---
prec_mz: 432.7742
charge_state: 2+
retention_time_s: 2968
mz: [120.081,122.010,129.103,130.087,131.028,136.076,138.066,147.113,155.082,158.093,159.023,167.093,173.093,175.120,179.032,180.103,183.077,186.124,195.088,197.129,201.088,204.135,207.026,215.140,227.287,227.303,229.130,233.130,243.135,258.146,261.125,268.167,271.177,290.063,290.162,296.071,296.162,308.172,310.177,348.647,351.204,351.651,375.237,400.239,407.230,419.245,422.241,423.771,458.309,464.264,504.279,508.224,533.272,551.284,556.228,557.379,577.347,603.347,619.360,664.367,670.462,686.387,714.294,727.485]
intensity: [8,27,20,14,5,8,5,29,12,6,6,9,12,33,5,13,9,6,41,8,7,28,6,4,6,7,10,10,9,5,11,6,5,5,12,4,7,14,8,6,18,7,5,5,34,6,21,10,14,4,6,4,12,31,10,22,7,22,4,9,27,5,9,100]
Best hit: HGLVGLIR [firm]
Calculated mass: 863.5341 Da | Error: -0.3 ppm | Matched intensity: 36% | Bonds covered: 7 of 7 | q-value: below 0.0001 | Measured neutral mass: 863.534 Da
Assignments:
mz,ion
727.485,y7
195.088,b2
175.120,y1
670.462,y6
557.379,y5
458.309,y4
308.172,b3
290.162,b3-H2O
423.771,precursor-H2O++
167.093,a2
577.347,b6
158.093,y1-NH3
271.177,y2-NH3
464.264,b5

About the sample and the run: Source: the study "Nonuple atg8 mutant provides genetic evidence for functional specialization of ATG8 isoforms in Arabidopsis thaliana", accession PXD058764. The biological source of the sample is Arabidopsis thaliana. Recorded for this sample: strain: Col-0; material: seedlings, 7-day-old; extract: streptavidin pull-down of biotinylated proteins, on-bead trypsin digest. Cleavage enzyme: trypsin. Spectra from Orbitrap Exploris 480, fragmentation method HCD.